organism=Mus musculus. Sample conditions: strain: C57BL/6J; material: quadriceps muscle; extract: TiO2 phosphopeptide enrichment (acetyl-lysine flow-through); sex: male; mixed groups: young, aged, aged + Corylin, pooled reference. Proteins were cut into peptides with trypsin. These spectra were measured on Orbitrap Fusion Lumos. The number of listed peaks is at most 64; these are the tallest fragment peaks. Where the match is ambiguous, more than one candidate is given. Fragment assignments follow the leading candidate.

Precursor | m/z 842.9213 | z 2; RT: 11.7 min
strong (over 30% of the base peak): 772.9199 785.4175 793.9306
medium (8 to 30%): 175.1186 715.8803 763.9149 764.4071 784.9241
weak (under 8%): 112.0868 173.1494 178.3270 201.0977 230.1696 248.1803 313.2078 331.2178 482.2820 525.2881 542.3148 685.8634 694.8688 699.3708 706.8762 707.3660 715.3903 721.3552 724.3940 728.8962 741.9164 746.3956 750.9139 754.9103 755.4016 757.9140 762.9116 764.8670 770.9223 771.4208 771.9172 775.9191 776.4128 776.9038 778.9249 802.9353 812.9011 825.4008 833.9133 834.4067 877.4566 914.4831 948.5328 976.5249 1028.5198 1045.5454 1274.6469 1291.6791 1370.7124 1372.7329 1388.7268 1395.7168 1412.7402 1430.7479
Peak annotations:
y1	175.12
y5	542.31
b1	331.22
b5	721.36
b6	877.46
b7	976.52
y2-H2O	313.21
y5-NH3	525.29
b8-H3PO4	1045.55
b12-H3PO4	1412.74
b12-H3PO4 2+	706.88
a7	948.53
precursor-H3PO4 2+	793.93
precursor-H2O 2+	833.91
precursor-NH3 2+	834.41
immonium R-NH3	112.09
intact tag	230.17
Matches:
1) [TMT6plex]-TSSSERVS[Phospho]PGGRR	99%
Calculated mass: 1683.8257 Da | Matched intensity: 34% | Bonds covered: 6 of 12 | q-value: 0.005 | From protein: Echinoderm microtubule-associated protein-like 1 (Eml1, Q05BC3) | Protein's organism: Mus musculus